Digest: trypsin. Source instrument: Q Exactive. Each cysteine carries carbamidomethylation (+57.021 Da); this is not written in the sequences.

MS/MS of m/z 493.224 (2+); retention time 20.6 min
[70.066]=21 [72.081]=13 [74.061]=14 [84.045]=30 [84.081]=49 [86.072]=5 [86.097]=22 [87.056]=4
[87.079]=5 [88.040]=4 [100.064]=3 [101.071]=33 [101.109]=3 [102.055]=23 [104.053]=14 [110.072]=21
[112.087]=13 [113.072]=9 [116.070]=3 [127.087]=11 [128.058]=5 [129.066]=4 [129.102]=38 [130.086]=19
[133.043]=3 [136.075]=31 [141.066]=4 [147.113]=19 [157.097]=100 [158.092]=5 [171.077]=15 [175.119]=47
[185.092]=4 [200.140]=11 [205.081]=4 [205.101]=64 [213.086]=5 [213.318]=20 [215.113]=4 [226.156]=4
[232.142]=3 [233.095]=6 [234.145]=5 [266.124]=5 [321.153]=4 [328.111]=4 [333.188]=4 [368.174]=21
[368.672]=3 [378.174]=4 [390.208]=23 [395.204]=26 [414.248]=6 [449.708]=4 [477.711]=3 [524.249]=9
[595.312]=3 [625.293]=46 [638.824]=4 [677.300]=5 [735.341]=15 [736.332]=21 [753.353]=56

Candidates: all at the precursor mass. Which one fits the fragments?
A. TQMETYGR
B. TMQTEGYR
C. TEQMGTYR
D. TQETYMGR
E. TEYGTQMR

It's B: TMQTEGYR. Number of matched b and y ions: 4 for A, 6 for B, 2 for C, 2 for D and 2 for E.

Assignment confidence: 0.99
Peaks accounted for:
a1: 74.061
immonium E-H2O: 84.045
immonium Q: 101.071
immonium E: 102.055
immonium M: 104.053
immonium R-NH3: 112.087
immonium Y: 136.075
y1-NH3: 158.092
y1: 175.119
a2: 205.101
b2: 233.095
y2-NH3: 321.153
y6-H2O²⁺: 368.174
y3-NH3: 378.174
y3: 395.204
y4: 524.249
y5: 625.293
y6-H2O: 735.341
y6-NH3: 736.332
y6: 753.353